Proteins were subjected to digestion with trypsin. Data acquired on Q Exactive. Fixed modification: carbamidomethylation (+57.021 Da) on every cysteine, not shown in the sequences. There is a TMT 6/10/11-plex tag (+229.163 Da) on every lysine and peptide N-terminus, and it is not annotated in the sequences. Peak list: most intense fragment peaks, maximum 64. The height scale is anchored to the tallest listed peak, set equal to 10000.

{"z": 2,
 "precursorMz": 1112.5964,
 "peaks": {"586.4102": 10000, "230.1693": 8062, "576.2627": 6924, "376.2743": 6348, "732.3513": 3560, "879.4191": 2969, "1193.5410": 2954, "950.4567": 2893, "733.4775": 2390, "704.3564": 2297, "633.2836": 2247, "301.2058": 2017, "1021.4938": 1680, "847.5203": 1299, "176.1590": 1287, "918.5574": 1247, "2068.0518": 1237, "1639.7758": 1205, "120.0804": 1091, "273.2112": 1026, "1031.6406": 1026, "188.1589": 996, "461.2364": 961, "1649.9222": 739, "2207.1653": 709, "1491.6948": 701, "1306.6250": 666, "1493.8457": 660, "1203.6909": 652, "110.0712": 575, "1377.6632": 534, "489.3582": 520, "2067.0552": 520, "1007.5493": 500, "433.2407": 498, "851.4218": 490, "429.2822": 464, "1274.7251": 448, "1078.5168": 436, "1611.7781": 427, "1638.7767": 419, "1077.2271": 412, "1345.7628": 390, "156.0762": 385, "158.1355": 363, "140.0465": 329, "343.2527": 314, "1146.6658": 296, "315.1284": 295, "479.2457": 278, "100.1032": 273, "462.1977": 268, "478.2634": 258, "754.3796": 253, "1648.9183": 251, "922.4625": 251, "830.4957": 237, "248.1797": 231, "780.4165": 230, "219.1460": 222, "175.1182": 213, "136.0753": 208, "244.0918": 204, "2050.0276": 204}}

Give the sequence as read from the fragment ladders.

For the precursor at m/z 1112.5964 in charge state 2+, the neutral mass is 2223.178 Da.

y ladder as read from the C-terminus, with water plus a proton (19.018) as the base:
y1 376.2743: +357.2565 = K(+229.16)
y2 489.3582: +113.0839 = L/I
y3 586.4102: +97.0520 = P
y4 733.4775: +147.0673 = F
y5 847.5203: +114.0428 = N
y6 918.5574: +71.0371 = A
y7 1031.6406: +113.0832 = L/I
y8 1146.6658: +115.0252 = D
y9 1203.6909: +57.0251 = G
y10 1274.7251: +71.0342 = A
y11 1345.7628: +71.0377 = A
y(n) 1648.9183: +303.1555 = possibly F + R, or M(+15.99) + R (order not shown)
Subtract the last y ion from the whole peptide (MH+): 575.27 = possibly C(+57.02) + W, after taking off the terminal +229.16 (order not shown)

b fragments, read from the N-terminus, starting with one proton (1.007):
b1 301.2058: +300.1985 = A with the terminal +229.16
b2 461.2364: +160.0306 = C(+57.02)
b3 576.2627: +115.0263 = D
b4 633.2836: +57.0209 = G
b5 732.3513: +99.0677 = V
b6 879.4191: +147.0678 = F
b7 950.4567: +71.0376 = A
b8 1021.4938: +71.0371 = A
b9 1078.5168: +57.0230 = G
b10 1193.5410: +115.0242 = D
b11 1306.6250: +113.0840 = L/I
b12 1377.6632: +71.0382 = A
b13 1491.6948: +114.0316 = N
b14 1638.7767: +147.0819 = F
Between the last b ion and the whole peptide (MH+ - H2O): 567.40 = residues left unassigned

Match = ACDGVFAAGDIANFPLK, mass (calc.) = 2223.176 Da. Note that the steps do not separate L from I.

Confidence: confident, 99%
Annotation:
586.4102,y3
230.1693,intact tag
576.2627,b3
376.2743,y1
732.3513,b5
879.4191,b6
1193.5410,b10
950.4567,b7
733.4775,y4
704.3564,a5
633.2836,b4
301.2058,b1
1021.4938,b8
847.5203,y5
918.5574,y6
120.0804,imm. F
273.2112,a1
1031.6406,y7
461.2364,b2
1491.6948,b13
1306.6250,b11
1203.6909,y9
1377.6632,b12
489.3582,y2
433.2407,a2
851.4218,a6
1274.7251,y10
1078.5168,b9
1638.7767,b14
1345.7628,y11
1146.6658,y8
315.1284,int(AAGD)
1648.9183,y14
922.4625,a7
830.4957,y5-17
244.0918,int(AGD)